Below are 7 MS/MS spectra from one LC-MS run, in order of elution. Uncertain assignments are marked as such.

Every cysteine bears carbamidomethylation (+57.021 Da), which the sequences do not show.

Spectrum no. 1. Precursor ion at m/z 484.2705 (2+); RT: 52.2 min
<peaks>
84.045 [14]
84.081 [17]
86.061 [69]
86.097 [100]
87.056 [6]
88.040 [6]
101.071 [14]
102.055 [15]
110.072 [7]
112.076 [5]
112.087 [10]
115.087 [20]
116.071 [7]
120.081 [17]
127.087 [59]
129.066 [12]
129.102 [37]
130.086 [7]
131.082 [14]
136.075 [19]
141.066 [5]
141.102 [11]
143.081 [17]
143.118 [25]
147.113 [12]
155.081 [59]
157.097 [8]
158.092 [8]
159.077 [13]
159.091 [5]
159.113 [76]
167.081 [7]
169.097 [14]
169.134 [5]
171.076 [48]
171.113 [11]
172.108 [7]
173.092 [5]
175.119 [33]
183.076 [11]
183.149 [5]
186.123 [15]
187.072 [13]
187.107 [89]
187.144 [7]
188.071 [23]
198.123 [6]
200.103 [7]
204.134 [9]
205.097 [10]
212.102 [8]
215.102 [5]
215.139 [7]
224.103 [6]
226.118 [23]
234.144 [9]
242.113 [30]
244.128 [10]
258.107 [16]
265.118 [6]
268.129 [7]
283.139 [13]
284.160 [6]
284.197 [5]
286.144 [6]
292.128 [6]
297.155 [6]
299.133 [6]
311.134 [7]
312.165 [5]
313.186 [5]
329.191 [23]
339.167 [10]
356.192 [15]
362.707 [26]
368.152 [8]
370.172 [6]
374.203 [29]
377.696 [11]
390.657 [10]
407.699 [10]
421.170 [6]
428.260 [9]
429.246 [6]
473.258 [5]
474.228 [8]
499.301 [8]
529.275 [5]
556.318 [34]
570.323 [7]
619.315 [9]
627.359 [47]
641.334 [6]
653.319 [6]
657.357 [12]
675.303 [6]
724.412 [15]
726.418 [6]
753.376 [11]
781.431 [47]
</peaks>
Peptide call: SVGPAGAVGPR - 0.99
Formula: C41H70N14O13
Monoisotopic mass: 966.5247 Da
Protein: Alpha2 chain of type I collagen (COL1A2, A0A1S7J1Y9)
Assigned peaks:
  112.087 imm(R-NH3)
  158.092 y1-NH3
  159.113 a2
  169.097 b2-H2O
  175.119 y1
  187.107 b2
  200.103 internal AGA
  226.118 b3-H2O
  244.128 b3
  283.139 internal GPAG
  297.155 internal PAGA
  312.165 y3-NH3
  329.191 y3
  362.707 y8^2
  428.260 y4
  499.301 y5
  556.318 y6
  627.359 y7
  724.412 y8
  781.431 y9

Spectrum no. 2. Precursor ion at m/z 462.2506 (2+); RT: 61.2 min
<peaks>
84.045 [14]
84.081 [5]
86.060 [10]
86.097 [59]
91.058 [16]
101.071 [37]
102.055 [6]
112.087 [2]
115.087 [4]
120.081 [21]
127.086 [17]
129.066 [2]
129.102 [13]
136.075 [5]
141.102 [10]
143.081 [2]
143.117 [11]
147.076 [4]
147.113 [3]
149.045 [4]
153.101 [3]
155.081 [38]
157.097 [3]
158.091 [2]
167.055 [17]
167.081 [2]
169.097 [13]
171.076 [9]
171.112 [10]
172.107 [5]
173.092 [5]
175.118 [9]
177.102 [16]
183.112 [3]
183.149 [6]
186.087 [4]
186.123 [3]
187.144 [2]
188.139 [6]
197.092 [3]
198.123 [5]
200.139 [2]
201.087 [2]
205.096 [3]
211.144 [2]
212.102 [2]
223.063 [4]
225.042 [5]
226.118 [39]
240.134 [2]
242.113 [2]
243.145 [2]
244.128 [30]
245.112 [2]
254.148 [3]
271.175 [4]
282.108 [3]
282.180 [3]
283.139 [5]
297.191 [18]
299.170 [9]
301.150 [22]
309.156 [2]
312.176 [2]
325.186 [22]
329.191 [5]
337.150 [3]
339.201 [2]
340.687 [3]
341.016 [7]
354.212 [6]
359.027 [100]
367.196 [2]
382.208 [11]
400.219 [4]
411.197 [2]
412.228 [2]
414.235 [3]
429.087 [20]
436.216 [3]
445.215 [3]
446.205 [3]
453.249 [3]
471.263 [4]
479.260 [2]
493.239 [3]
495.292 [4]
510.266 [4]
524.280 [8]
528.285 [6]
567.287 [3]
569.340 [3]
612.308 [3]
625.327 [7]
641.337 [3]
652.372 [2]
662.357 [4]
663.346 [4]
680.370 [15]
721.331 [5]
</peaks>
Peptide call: IGQPGAVGPAG - 0.99
Formula: C40H66N12O13
Monoisotopic mass: 922.4872 Da
Protein: Collagen alpha-2(I) chain (COL1A2, P02465)
Assigned peaks:
  84.045 imm(Q-NH3)
  86.097 imm(L/I)
  101.071 imm(Q)
  129.066 y2-H2O
  143.117 a2
  147.076 y2
  153.101 b2-H2O
  171.112 b2
  226.118 y3-H2O
  244.128 y3
  254.148 internal VGP
  271.175 a3
  283.139 y4-H2O
  299.170 b3
  301.150 y4
  325.186 internal PGAV
  382.208 internal PGAVG
  400.219 y5
  436.216 b5-NH3
  453.249 b5
  479.260 internal PGAVGP
  524.280 b6
  625.327 y8
  652.372 a8
  662.357 b8-H2O
  663.346 b8-NH3
  680.370 b8

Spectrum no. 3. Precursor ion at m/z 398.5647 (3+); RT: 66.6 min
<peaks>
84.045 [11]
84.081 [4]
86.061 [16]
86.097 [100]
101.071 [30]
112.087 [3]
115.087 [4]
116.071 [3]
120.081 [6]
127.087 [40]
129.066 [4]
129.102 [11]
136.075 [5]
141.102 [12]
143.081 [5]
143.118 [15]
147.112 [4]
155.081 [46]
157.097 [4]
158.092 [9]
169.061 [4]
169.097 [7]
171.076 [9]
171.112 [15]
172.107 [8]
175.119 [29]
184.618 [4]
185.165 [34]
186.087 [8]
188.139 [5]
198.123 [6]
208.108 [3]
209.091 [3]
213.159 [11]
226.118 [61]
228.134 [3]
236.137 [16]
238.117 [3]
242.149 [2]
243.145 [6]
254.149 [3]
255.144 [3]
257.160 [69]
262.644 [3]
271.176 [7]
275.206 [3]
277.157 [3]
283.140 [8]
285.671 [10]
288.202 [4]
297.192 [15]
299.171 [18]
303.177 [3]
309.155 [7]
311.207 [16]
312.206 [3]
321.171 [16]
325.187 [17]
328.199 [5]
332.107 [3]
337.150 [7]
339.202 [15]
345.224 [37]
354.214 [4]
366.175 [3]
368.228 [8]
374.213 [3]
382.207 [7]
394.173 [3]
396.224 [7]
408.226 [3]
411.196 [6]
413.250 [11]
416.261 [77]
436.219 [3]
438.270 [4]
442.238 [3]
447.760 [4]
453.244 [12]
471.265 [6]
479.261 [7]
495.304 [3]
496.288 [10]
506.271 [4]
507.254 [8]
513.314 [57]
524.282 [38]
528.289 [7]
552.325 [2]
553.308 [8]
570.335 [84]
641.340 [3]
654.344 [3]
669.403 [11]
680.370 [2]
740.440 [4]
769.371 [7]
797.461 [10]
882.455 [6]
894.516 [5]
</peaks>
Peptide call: IGQPGAVGPAGIR via the M+1 peak - 0.99
Formula: C52H89N17O15
Monoisotopic mass: 1191.6724 Da
Protein: Collagen alpha-2(I) chain (COL1A2, P02465)
Assigned peaks:
  84.045 imm(Q-NH3)
  86.097 imm(L/I)
  101.071 imm(Q)
  112.087 imm(R-NH3)
  127.087 internal PG-CO
  129.066 internal GA
  129.102 internal VG-CO
  141.102 internal PA-CO
  143.118 a2
  155.081 internal PG
  157.097 internal VG
  158.092 y1-NH3
  169.097 internal PA
  171.112 b2
  175.119 y1
  186.087 internal GQ
  198.123 internal QP-CO
  226.118 internal QP
  228.134 internal GAV
  242.149 internal AGI
  254.149 internal VGP
  257.160 y5^2
  271.176 a3
  277.157 y6-NH3^2
  283.140 internal GQP
  285.671 y6^2
  288.202 y2
  299.171 b3
  325.187 internal PGAV
  328.199 y3-NH3
  339.202 internal PAGI
  345.224 y3
  368.228 a4
  382.207 internal PGAVG
  396.224 b4
  416.261 y4
  436.219 b5-NH3
  447.760 y10^2
  453.244 b5
  479.261 internal PGAVGP
  496.288 y5-NH3
  506.271 b6-H2O
  507.254 b6-NH3
  513.314 y5
  524.282 b6
  553.308 y6-NH3
  570.335 y6
  669.403 y7
  680.370 b8
  740.440 y8
  797.461 y9
  894.516 y10

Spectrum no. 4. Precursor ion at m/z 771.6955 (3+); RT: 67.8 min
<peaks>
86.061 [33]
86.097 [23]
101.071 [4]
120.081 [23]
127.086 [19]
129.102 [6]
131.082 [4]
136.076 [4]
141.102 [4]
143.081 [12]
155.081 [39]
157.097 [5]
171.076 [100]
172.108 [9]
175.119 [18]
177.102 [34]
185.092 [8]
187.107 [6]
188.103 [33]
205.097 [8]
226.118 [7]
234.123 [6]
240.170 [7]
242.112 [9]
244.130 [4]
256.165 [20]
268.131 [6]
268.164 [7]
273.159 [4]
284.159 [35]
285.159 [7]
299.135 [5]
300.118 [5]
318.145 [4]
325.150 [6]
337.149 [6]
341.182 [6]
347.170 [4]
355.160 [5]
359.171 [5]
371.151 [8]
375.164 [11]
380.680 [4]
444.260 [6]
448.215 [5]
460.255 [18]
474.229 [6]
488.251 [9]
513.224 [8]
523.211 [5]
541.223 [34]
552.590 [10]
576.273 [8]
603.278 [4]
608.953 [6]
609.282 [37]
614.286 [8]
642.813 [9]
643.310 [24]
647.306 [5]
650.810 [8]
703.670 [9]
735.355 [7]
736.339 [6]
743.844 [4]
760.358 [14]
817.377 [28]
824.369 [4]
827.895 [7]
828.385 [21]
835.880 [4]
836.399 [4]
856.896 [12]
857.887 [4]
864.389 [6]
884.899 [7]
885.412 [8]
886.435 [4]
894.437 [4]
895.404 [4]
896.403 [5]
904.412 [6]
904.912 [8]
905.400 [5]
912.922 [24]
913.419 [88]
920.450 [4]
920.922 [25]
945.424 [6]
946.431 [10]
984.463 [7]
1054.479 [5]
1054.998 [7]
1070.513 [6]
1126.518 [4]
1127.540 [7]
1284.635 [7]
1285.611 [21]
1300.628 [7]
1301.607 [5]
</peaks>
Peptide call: GFP[Oxidation]GLP[Oxidation]GPSGEP[Oxidation]GKQGP[Oxidation]SGPSGER - 0.20; GFP[Oxidation]GLP[Oxidation]GPSGEP[Oxidation]GKQGPSGP[Oxidation]SGER - 0.15; something unlisted - 0.65
Assigned peaks for the first candidate:
  86.097 imm(L/I)
  101.071 imm(Q)
  120.081 imm(F)
  175.119 y1
  177.102 a2
  205.097 b2
  242.112 internal GPS
  268.131 internal P[Oxidation]GP
  284.159 internal P[Oxidation]GL
  299.135 internal QGP[Oxidation]
  300.118 internal GEP[Oxidation]
  318.145 b3
  341.182 internal GLP[Oxidation]G
  347.170 a4
  355.160 internal P[Oxidation]GPS
  375.164 b4
  448.215 y4
  460.255 a5
  488.251 b5
  541.223 internal P[Oxidation]GPSGE
  643.310 y13^2
  703.670 y22^3
  736.339 y15^2
  828.385 y17^2
  856.896 y18^2
  904.412 y19-H2O^2
  904.912 y19-NH3^2
  913.419 y19^2
  1054.998 y22^2
  1285.611 y13

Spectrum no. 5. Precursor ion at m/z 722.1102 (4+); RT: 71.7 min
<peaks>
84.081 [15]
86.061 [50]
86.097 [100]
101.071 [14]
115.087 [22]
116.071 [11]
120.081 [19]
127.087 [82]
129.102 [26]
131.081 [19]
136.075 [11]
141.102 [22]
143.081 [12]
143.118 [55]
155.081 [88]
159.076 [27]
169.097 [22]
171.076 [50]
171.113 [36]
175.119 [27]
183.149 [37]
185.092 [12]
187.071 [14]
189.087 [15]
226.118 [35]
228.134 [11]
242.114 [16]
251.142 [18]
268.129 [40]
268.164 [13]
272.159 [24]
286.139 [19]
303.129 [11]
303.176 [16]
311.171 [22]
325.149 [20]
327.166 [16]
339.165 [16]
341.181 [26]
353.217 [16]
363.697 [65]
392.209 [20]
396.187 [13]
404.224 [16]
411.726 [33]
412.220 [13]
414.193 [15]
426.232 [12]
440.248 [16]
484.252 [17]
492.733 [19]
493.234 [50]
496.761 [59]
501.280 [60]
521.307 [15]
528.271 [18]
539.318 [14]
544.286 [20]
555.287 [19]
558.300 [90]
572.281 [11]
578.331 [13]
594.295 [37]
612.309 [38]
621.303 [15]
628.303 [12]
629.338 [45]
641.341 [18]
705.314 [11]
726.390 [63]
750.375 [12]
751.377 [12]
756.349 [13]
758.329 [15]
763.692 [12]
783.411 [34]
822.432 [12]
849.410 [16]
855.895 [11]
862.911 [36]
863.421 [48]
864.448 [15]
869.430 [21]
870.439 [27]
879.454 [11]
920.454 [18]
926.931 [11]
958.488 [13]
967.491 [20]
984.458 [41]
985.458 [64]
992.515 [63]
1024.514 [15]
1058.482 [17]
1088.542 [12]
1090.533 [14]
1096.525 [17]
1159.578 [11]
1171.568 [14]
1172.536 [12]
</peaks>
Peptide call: GLTGPIGP[Oxidation]P[Oxidation]GP[Oxidation]AGAP[Oxidation]GDKGEAGPSGPAGPTGAR - 0.35; something unlisted - 0.65
Assigned peaks:
  84.081 imm(K-NH3)
  86.097 imm(L/I)
  143.118 a2
  171.113 b2
  175.119 y1
  226.118 internal AGP
  242.114 internal GP[Oxidation]A
  251.142 y5^2
  268.164 internal GPI
  272.159 b3
  303.176 y3
  311.171 b4-H2O
  327.166 internal AGPT
  339.165 internal PSGP
  363.697 y8^2
  392.209 y9^2
  404.224 y4
  426.232 b5
  484.252 y11^2
  501.280 y5
  521.307 b6-H2O
  539.318 b6
  558.300 y6
  578.331 b7-H2O
  612.309 y7-NH3
  629.338 y7
  726.390 y8
  783.411 y9
  822.432 b9
  870.439 y10
  879.454 b10
  967.491 y11
  992.515 b11
  1024.514 y12

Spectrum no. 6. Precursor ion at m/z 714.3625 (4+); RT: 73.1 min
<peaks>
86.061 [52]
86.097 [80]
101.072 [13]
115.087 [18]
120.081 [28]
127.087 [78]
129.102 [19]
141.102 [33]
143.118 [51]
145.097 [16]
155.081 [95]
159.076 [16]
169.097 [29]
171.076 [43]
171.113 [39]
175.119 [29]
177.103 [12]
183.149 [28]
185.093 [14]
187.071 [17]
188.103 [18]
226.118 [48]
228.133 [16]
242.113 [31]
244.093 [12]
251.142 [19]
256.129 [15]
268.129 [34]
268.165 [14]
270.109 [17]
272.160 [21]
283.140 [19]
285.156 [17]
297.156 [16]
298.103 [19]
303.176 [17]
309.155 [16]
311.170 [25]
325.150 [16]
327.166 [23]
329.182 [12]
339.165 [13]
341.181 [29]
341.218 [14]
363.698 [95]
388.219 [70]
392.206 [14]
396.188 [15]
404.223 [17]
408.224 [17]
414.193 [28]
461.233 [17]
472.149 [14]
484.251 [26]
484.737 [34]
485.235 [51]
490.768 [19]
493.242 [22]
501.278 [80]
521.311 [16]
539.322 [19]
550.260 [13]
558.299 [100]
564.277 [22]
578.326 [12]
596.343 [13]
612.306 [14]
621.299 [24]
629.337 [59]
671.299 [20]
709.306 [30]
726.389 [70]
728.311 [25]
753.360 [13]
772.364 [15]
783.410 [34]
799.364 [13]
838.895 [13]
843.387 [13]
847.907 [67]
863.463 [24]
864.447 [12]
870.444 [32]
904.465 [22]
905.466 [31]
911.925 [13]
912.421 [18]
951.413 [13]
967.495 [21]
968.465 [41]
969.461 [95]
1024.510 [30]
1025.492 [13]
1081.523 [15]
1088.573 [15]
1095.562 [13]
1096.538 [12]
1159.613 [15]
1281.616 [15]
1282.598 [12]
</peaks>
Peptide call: GITGPIGPPGPAGAPGDKGETGPSGPAGPTGAR via the M+3 peak - 0.45; GLTGPIGPPGPAGAPGDKGETGPSGPAGPTGAR via the M+3 peak - 0.45
Assigned peaks for the first candidate:
  86.097 imm(L/I)
  143.118 a2
  171.113 b2
  175.119 y1
  226.118 internal GPA
  242.113 internal GPS
  251.142 y5^2
  256.129 internal TGP
  268.165 internal GPI
  270.109 internal PGD
  272.160 b3
  283.140 internal GPAG
  297.156 internal PAGA
  303.176 y3
  309.155 internal GPPG
  311.170 b4-H2O
  327.166 internal AGPT
  329.182 b4
  339.165 internal PSGP
  363.698 y8^2
  392.206 y9^2
  404.223 y4
  408.224 b5-H2O
  484.251 y11^2
  501.278 y5
  521.311 b6-H2O
  539.322 b6
  558.299 y6
  578.326 b7-H2O
  596.343 b7
  612.306 y7-NH3
  629.337 y7
  726.389 y8
  783.410 y9
  870.444 y10
  905.466 b21-H2O^2
  967.495 y11
  1024.510 y12

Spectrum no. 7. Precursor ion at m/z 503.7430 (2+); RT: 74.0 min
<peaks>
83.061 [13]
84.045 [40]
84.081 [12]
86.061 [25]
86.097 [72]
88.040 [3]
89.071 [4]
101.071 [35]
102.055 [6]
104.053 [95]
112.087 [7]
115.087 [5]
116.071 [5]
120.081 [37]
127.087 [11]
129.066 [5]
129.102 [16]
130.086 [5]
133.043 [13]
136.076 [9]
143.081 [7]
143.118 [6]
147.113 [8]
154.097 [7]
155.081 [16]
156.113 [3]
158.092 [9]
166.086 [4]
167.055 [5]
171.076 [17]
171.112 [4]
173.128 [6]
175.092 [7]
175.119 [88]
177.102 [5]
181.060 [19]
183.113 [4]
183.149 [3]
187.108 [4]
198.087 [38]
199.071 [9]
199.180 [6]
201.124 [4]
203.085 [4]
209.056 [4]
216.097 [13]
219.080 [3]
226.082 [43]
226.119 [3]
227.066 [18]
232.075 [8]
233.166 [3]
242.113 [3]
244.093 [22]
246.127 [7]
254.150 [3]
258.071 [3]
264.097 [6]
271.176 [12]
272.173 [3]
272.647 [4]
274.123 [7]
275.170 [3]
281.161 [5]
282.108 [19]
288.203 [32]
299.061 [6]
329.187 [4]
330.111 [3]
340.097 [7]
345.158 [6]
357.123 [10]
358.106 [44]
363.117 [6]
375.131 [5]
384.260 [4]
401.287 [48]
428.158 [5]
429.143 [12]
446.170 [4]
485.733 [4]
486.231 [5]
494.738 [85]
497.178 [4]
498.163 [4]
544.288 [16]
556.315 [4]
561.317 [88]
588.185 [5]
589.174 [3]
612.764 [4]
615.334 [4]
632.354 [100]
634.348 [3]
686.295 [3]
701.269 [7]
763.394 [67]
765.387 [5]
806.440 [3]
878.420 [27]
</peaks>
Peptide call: QDMACLLR - 0.50; QDMACLIR - 0.50
Assigned peaks for the first candidate:
  84.045 imm(Q-NH3)
  86.097 imm(L/I)
  88.040 imm(D)
  101.071 a1
  104.053 imm(M)
  112.087 imm(R-NH3)
  133.043 imm(C(cam))
  158.092 y1-NH3
  175.119 y1
  203.085 internal MA
  216.097 a2
  226.082 b2-H2O
  227.066 b2-NH3
  232.075 internal AC
  244.093 b2
  246.127 internal CL-CO
  271.176 y2-NH3
  272.647 y4-NH3^2
  274.123 internal CL
  281.161 y4^2
  288.203 y2
  345.158 internal ACL
  357.123 b3-H2O
  358.106 b3-NH3
  363.117 internal MAC
  375.131 b3
  384.260 y3-NH3
  401.287 y3
  428.158 b4-H2O
  429.143 b4-NH3
  446.170 b4
  494.738 prec-H2O^2
  544.288 y4-NH3
  561.317 y4
  588.185 b5-H2O
  589.174 b5-NH3
  615.334 y5-NH3
  632.354 y5
  701.269 b6-H2O
  763.394 y6
  878.420 y7

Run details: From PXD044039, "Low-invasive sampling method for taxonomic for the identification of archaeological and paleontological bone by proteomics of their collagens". enzyme=trypsin. MS used: Q Exactive Plus.